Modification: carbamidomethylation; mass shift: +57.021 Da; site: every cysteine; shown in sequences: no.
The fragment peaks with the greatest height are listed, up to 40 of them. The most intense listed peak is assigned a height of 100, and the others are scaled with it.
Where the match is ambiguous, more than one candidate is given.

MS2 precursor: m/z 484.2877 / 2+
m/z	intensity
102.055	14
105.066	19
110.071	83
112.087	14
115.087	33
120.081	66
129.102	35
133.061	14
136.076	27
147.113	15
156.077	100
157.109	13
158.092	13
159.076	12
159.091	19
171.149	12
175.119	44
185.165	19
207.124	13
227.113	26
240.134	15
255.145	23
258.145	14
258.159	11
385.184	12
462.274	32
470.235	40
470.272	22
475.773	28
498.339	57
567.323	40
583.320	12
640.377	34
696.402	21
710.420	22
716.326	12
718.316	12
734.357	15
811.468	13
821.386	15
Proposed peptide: RTPDLLPR (confident, 99%)
Mods: none; Elemental formula: C42H74N14O12; Error: -0.2 ppm; From protein: Probable succinate dehydrogenase [iron-sulfur subunit] (Succinic dehydrogenase) (Rv0248c, O53670); Protein positions: 315-322
Labelled peaks:
- 112.087: immonium R-NH3
- 157.109: y1-H2O
- 158.092: y1-NH3
- 175.119: y1
- 255.145: y2-NH3
- 258.159: b2
- 470.235: b4
- 475.773: precursor-NH3++
- 498.339: y4
- 583.320: b5
- 696.402: b6
- 710.420: y6
- 811.468: y7

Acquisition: Species listed for the study: Homo sapiens and Mycobacterium tuberculosis H37Rv. Protease used: trypsin. Acquisition was done on Q Exactive HF-X.